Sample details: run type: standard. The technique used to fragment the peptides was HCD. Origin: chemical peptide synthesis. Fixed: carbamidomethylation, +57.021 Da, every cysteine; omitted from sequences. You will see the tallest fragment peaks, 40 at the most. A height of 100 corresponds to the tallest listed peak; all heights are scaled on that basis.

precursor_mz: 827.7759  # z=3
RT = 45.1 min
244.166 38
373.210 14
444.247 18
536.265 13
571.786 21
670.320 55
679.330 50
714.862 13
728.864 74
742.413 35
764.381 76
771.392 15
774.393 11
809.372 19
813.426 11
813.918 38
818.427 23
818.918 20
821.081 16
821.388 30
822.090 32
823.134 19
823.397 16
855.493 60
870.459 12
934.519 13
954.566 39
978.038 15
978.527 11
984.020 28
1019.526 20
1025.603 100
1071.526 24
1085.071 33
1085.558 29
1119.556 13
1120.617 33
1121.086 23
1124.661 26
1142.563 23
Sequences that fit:
- AAVAGEDGRMIASQVAVINLAAEPK (near certain)
Modified residues: none; Molecular formula: C106H181N31O35S; Precursor error: +0.1 ppm; Measured neutral mass: 2480.306 Da; Residues whose order the peaks leave open: A1-A4, G5-D7, G8-I11, S13-Q14, N19-L20, P24-K25
Ion assignments: y10 at 1025.603, b16++ at 764.381, b15++ at 728.864, y8 at 855.493, b14-H2O++ at 670.320, b14++ at 679.330, y9 at 954.566, b17++ at 813.918, y2 at 244.166, y7 at 742.413, y21++ at 1085.071, precursor-NH3+++ at 822.090, b20++ at 984.020, y11 at 1124.661, b11 at 1071.526, b12 at 1142.563, b12++ at 571.786, b21++ at 1019.526, y4 at 444.247, y3 at 373.210, y18++ at 934.519, b11++ at 536.265, b18++ at 870.459